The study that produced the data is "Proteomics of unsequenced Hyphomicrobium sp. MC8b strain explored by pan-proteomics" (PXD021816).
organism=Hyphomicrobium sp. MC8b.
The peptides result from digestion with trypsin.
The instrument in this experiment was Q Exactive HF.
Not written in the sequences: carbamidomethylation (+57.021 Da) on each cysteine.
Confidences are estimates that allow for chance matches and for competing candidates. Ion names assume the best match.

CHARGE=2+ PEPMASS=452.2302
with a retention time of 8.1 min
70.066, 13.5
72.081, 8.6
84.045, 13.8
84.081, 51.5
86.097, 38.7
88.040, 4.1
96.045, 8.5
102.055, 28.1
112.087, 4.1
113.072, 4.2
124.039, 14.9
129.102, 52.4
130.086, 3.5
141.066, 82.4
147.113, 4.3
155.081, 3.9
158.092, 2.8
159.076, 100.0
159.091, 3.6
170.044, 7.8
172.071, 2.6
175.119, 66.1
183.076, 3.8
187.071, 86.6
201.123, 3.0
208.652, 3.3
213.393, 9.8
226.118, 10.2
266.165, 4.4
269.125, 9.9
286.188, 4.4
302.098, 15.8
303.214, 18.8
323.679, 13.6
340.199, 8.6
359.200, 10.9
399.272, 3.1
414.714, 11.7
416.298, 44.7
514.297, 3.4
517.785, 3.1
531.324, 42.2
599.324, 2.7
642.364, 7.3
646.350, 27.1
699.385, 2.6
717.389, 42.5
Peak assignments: {"175.119": "y1", "303.214": "y2", "416.298": "y3", "531.324": "y4", "266.165": "y4++", "646.350": "y5", "323.679": "y5++", "717.389": "y6", "359.200": "y6++", "187.071": "b2", "158.092": "y1-NH3", "286.188": "y2-NH3", "399.272": "y3-NH3", "514.297": "y4-NH3", "414.714": "y7-H2O++", "159.076": "a2", "302.098": "ADD internal", "84.045": "E-H2O immonium", "84.081": "K-NH3 immonium", "86.097": "L/I immonium", "88.040": "D immonium", "102.055": "E immonium", "112.087": "R-NH3 immonium"}
Peptide candidates:
* GEADDLKR (confidence 99%)
Modifications: none
Molecular formula: C36H62N12O15
Monoisotopic mass: 902.4458 Da
Precursor mass error: +0.1 ppm
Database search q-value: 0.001
Measured neutral mass: 902.446 Da